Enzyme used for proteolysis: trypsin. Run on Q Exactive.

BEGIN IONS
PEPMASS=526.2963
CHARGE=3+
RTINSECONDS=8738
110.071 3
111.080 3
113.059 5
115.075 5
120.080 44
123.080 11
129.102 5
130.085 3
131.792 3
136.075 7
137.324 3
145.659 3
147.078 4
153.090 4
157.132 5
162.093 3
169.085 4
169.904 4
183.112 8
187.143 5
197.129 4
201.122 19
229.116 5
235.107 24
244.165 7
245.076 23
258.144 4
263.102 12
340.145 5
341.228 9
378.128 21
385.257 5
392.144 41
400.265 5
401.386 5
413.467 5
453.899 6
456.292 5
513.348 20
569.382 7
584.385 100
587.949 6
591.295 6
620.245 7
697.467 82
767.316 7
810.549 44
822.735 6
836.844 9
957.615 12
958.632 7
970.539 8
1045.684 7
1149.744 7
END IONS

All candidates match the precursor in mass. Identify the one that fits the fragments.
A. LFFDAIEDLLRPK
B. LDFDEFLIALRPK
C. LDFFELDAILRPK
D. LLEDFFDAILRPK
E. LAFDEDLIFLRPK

Answer: B, LDFDEFLIALRPK. Count of matched b and y ions: 3 for A, 10 for B, 5 for C, 4 for D and 3 for E.

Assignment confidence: 0.99
Peaks accounted for: 120.080 imm F; 129.102 y1-H2O; 130.085 y1-NH3; 201.122 a2; 229.116 b2; 235.107 internal DF-CO; 244.165 y2; 245.076 internal DE; 263.102 internal DF; 341.228 internal ALR; 378.128 internal DFD; 392.144 internal FDE; 400.265 y3; 513.348 y4; 584.385 y5; 620.245 b5; 697.467 y6; 767.316 b6; 810.549 y7; 957.615 y8